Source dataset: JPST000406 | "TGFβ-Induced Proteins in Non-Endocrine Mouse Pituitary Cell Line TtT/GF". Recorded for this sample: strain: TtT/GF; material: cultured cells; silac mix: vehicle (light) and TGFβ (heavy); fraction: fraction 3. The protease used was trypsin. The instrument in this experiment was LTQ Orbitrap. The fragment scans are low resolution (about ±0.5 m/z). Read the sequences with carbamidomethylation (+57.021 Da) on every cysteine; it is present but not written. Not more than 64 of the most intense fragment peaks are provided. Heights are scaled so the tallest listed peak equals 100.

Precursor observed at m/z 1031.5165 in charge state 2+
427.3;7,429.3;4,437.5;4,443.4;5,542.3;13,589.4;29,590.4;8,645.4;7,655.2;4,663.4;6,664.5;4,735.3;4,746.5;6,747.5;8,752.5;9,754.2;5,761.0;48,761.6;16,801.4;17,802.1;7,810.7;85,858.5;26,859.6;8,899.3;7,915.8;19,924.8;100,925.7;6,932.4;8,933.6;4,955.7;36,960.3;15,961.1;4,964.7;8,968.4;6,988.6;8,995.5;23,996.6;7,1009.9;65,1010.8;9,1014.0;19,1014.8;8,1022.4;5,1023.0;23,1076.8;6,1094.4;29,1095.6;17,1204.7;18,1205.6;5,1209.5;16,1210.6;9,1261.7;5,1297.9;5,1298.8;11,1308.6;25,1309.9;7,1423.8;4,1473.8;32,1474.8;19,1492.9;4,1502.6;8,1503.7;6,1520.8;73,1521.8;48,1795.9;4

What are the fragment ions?
443.4 [b4]; 542.3 [b5]; 589.4 [y4]; 590.4 [y4 13C]; 761.0 [y13^2]; 801.4 [y6]; 810.7 [y14^2]; 858.5 [y7]; 859.6 [y7 13C]; 924.8 [y16^2]; 955.7 [b17^2]; 968.4 [b9]; 995.5 [y8]; 996.6 [y8 13C]; 1094.4 [y9]; 1204.7 [b11]; 1205.6 [b11 13C]; 1209.5 [y10]; 1210.6 [y10 13C]; 1261.7 [b12]; 1308.6 [y11]; 1423.8 [y12]; 1473.8 [b14]; 1474.8 [b14 13C]; 1520.8 [y13]; 1521.8 [y13 13C]

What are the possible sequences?
VDIDVPDVDVHGPDWHLK[Label:13C(6)] (prob. 99%)

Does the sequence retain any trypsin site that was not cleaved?
No.

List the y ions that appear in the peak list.
y4, y6, y7, y8, y9, y10, y11, y12, y13, y14 and y16.

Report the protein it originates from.
AHNAK nucleoprotein (Ahnak, E9Q616), residues 2606 to 2623.